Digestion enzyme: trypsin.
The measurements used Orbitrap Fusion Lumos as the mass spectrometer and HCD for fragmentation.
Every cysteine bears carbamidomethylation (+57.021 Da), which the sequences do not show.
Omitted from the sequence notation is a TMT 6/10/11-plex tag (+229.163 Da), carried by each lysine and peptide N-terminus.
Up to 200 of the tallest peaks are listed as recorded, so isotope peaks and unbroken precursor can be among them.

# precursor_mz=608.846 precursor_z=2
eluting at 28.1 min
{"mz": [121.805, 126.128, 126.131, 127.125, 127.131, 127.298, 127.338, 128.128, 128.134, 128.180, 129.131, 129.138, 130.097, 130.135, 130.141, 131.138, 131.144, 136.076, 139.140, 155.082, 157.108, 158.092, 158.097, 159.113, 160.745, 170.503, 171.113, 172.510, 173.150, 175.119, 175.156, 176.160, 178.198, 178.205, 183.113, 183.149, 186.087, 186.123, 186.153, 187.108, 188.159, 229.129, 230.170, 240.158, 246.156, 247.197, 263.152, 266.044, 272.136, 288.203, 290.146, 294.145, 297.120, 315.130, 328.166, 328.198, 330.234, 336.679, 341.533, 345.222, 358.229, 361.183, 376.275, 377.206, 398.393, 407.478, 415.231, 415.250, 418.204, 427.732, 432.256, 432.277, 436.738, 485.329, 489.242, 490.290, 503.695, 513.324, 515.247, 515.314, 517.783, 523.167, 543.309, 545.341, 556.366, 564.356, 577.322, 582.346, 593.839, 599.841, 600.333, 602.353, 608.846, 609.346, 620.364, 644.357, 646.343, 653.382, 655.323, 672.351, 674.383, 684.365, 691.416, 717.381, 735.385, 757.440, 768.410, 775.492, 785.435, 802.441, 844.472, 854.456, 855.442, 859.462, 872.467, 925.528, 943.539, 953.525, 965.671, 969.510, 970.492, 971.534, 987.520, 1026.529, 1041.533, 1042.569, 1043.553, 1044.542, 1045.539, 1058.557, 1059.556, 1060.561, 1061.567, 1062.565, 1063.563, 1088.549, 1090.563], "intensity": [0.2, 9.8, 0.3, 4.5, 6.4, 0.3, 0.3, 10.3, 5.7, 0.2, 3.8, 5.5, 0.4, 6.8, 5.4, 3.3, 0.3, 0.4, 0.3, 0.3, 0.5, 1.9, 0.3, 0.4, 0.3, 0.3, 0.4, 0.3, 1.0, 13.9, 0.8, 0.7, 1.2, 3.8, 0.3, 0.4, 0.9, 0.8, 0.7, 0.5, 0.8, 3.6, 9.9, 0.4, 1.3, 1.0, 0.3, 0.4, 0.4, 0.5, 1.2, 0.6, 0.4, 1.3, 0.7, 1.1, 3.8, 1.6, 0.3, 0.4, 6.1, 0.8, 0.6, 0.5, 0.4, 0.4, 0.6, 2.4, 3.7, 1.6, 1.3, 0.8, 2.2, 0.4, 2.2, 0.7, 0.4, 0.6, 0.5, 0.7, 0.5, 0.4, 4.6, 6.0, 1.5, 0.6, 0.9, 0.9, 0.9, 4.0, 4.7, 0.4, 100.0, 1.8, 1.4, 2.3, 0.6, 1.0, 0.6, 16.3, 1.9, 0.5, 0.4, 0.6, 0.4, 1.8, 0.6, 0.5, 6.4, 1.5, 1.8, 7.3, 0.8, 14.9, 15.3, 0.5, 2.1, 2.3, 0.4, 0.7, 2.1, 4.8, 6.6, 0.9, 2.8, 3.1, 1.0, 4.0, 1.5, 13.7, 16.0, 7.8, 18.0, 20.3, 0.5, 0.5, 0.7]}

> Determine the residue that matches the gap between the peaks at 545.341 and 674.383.
The interval measures 129.042 and matches glutamate (E), residue mass 129.043.

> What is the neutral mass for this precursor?
It comes to 1215.677 Da, via (m/z − 1.00728) × 2.

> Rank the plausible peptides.
1. QGQELSVAR (99%)

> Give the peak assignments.
| m/z | ion |
|---|---|
| 175.12 | y1 |
| 246.16 | y2 |
| 345.22 | y3 |
| 432.26 | y4 |
| 545.34 | y5 |
| 674.38 | y6 |
| 802.44 | y7 |
| 859.46 | y8 |
| 358.23 | b1 |
| 415.25 | b2 |
| 543.31 | b3 |
| 672.35 | b4 |
| 785.44 | b5 |
| 872.47 | b6 |
| 971.53 | b7 |
| 1042.57 | b8 |
| 157.11 | y1-18 |
| 158.09 | y1-17 |
| 229.13 | y2-17 |
| 328.20 | y3-17 |
| 415.23 | y4-17 |
| 655.32 | b4-17 |
| 768.41 | b5-17 |
| 854.46 | b6-18 |
| 855.44 | b6-17 |
| 953.53 | b7-18 |
| 330.23 | a1 |
| 515.31 | a3 |
| 644.36 | a4 |
| 757.44 | a5 |
| 844.47 | a6 |
| 943.54 | a7 |
| 599.84 | precursor-18^2 |
| 600.33 | precursor-17^2 |
| 608.85 | precursor^2 |
| 159.11 | SV-28 internal |
| 171.11 | VA internal |
| 186.09 | GQ internal |
| 187.11 | SV internal |
| 297.12 | GQE-18 internal |
| 315.13 | GQE internal |
| 230.17 | tag ion |
| 126.13 | reporter |
| 126.13 | reporter |
| 127.13 | reporter |
| 127.13 | reporter |
| 128.13 | reporter |
| 128.13 | reporter |
| 129.13 | reporter |
| 129.14 | reporter |
| 130.14 | reporter |
| 130.14 | reporter |
| 131.14 | reporter |
| 131.14 | reporter |
| 609.35 | precursor^2 13C |

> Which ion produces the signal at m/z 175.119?
Peak at m/z 175.119, assigned y1: the last residue (R), charge 1+.

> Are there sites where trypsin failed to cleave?
Missed cleavages: none.